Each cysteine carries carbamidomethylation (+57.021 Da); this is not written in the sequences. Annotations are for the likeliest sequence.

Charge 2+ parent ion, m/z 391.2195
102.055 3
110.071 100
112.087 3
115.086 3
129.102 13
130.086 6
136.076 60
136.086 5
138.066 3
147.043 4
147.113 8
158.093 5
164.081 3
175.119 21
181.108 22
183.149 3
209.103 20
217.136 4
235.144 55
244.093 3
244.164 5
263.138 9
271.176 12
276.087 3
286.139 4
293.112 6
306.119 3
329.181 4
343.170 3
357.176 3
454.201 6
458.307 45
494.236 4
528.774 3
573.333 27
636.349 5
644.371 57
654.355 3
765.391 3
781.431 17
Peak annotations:
110.07	imm. H
112.09	imm. R-NH3
158.09	y_1-NH3
175.12	y_1
181.11	a_2
209.10	b_2
244.09	int ADG
271.18	y_2-NH3
286.14	int DGL
306.12	b_3-H2O
357.18	int ADGL
458.31	y_4
494.24	b_5
573.33	y_5
644.37	y_6
781.43	precursor
Likeliest peptide: HADGLLR - very high
PTMs: none; Formula: C33H56N12O10; Precursor error: +0.3 ppm; Backbone bonds with an ion: 5 of 6; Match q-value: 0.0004; Residues the ladder does not order: G4-L5

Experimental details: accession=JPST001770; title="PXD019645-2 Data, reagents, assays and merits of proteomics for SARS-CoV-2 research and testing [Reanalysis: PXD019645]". Protease used: trypsin. Acquired on Orbitrap Fusion Lumos.